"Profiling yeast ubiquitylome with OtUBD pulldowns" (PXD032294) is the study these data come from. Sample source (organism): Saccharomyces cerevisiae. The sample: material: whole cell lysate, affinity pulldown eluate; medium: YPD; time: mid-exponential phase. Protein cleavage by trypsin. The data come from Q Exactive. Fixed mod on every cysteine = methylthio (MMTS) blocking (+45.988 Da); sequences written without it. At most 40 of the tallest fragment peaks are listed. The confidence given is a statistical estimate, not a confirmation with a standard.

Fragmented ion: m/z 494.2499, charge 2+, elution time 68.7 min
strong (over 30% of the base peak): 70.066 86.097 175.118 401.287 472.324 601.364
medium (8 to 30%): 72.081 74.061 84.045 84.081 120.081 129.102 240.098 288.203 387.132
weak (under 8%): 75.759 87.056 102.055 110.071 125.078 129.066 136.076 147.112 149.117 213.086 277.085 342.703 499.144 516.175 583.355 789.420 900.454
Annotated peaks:
- y(1), 175.118
- y(2), 288.203
- y(3), 401.287
- y(4), 472.324
- y(5), 601.364
- b(2), 240.098
- b(3), 387.132
- b(4), 516.175
- y(5)-H2O, 583.355
- b(4)-NH3, 499.144
- a(1), 84.045
- internal M[+15.9949]E, 277.085
- imm. L/I, 86.097
- imm. E, 102.055
Suggested sequence: [-17.0265]-QQM[+15.9949]EALIR (0.99)
PTMs: cyclisation to pyroglutamate on the N-terminus and oxidation on M3 | Chemical formula: C41H70N12O14S | Monoisotopic mass: 986.4855 Da | Bonds covered: 6 of 7 | Source protein: Oxygen-dependent coproporphyrinogen-III oxidase (HEM13, P11353) | Species: Saccharomyces cerevisiae | Order not fixed by the main ion series: Q1-Q2